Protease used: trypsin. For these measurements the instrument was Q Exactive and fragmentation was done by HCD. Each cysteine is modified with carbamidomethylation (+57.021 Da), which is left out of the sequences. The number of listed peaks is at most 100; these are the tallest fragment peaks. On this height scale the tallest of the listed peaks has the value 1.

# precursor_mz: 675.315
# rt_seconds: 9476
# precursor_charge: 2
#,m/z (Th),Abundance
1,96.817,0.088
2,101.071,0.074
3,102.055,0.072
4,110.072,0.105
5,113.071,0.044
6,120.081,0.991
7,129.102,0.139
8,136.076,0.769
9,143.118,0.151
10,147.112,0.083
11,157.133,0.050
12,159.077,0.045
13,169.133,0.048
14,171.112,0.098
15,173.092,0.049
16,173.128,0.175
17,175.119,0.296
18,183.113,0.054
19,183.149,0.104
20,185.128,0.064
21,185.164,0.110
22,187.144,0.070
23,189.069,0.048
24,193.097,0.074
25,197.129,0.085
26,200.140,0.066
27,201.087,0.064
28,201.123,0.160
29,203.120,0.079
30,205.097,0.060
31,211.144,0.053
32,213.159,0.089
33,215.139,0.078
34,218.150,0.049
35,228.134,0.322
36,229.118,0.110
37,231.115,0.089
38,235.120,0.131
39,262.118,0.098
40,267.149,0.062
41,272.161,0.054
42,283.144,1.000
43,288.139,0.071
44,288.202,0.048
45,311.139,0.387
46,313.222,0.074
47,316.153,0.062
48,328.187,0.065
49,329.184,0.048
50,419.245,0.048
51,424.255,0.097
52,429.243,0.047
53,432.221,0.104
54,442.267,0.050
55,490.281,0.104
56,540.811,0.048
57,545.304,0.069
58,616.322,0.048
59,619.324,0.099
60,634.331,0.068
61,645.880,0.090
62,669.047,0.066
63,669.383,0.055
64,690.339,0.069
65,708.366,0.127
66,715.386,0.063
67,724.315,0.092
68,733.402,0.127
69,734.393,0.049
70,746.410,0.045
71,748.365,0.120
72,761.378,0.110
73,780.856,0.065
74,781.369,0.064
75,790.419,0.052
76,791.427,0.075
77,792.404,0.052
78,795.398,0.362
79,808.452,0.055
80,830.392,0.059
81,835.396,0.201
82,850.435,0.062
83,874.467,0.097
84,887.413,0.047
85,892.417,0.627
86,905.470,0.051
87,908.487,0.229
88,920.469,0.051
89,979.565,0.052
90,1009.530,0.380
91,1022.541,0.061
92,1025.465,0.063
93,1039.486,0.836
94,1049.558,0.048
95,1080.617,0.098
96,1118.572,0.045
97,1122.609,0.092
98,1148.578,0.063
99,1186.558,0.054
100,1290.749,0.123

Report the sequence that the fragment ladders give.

With a charge of 2+, the precursor at m/z 675.315 amounts to 1348.615 Da as a neutral molecule.

y series from the C-terminal end, starting value H2O + H+ (19.018):
y1 175.119: +156.101 = R
y2 288.202: +113.083 = L/I
y3 419.245: +131.043 = M
y4 490.281: +71.036 = A
y5 619.324: +129.043 = E
y6 748.365: +129.041 = E
y7 835.396: +87.031 = S
y8 892.417: +57.021 = G
y9 1039.486: +147.069 = F
y10 1186.558: +147.072 = F
Whole peptide (MH+) minus the last y ion: 163.06 = Y

Match: YFFGSEEAMIR, calculated mass 1348.612 Da. The masses do not tell L from I, so that choice is not read from the ladders.

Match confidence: 99%
Matched peaks: Imm-E at 102.055 | Imm-F at 120.081 | Imm-Y at 136.076 | internal-EA-CO at 173.092 | y1 at 175.119 | internal-EA at 201.087 | internal-FG at 205.097 | a2 at 283.144 | y2 at 288.202 | b2 at 311.139 | y3 at 419.245 | y4 at 490.281 | y5 at 619.324 | y6 at 748.365 | y7 at 835.396 | y8 at 892.417 | y9 at 1039.486 | y10 at 1186.558